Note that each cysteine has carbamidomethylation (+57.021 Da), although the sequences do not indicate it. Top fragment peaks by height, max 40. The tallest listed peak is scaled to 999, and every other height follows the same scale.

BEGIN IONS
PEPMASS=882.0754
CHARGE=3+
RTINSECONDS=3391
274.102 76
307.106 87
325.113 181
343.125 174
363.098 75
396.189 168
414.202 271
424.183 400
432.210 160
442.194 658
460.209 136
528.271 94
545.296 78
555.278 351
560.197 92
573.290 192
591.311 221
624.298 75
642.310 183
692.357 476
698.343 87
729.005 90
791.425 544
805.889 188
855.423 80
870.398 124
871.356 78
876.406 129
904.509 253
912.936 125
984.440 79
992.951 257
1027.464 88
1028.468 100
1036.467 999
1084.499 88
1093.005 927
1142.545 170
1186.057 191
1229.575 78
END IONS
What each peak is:
591.311: y6
692.357: y7 +T
791.425: y8 +V
904.509: y9 +I
698.343: y13^2
805.889: y15^2 +SQ
855.423: y16^2 +V
912.936: y17^2 +D
992.951: y18^2 +C
1036.467: y19^2 +S
1093.005: y20^2 +L
1142.545: y21^2 +V
1186.057: y22^2 +S
1229.575: y23^2 +S
274.102: b3 +EGS
460.209: b5 +SV
573.290: b6 +L
984.440: y18-NH3^2
1027.464: y19-H2O^2
1084.499: y20-NH3^2
343.125: b4-H2O
442.194: b5-H2O
555.278: b6-H2O
642.310: b7-H2O
432.210: a5
545.296: a6
876.406: precursor-NH3^3
363.098: int SCD
Leading candidate: EGSSVLSCDVSQDDNFIVTGSGDKK
Posterior probability: 99%
Alternatives: none
Modifications: only the fixed ones
Chemical formula: C108H174N30O45S
Monoisotopic mass: 2643.1970 Da
Precursor mass error: +2.8 ppm
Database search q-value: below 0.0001
Precursor neutral mass: 2643.204 Da
Order not fixed by the main ion series: E1-G2, S11-Q12, D13-F16, G20-K25

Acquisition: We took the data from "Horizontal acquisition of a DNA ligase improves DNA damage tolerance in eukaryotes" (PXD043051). Derived from Adineta vaga. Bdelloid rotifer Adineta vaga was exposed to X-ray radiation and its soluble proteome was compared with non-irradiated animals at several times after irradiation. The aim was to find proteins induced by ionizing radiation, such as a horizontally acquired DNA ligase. The sample was digested using trypsin. The mass spectrometer used for acquisition was timsTOF Pro.